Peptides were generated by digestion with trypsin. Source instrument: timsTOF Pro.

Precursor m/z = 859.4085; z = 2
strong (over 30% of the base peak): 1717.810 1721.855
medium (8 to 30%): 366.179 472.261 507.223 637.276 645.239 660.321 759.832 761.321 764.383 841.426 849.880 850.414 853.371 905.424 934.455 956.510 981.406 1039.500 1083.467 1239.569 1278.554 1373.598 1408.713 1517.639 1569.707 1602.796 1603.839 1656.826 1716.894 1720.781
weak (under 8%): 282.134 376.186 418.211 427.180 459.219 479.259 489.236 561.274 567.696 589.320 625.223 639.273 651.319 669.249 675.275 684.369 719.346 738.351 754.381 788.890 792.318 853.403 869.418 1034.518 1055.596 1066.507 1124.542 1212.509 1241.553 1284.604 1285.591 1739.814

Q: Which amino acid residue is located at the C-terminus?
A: Arginine, written R.

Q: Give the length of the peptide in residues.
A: 15 residues in total.

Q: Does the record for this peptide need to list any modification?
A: None to report.

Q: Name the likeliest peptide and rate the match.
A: {"DHILDGLTNSYNEAR": 0.99}

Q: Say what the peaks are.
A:
1717.810: prec
850.414: prec-H2O++
1239.569: y11
366.179: b3
1602.796: y14
853.371: y7
764.383: b7
1066.507: b10
479.259: b4
489.236: y4
1124.542: y10
651.319: b6

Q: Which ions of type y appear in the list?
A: y4, y7, y10, y11 and y14.

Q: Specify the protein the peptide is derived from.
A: Apolipoprotein B-100-like (apoba, A0A8C2EHD3, Cyprinus carpio), residues 3159 to 3173.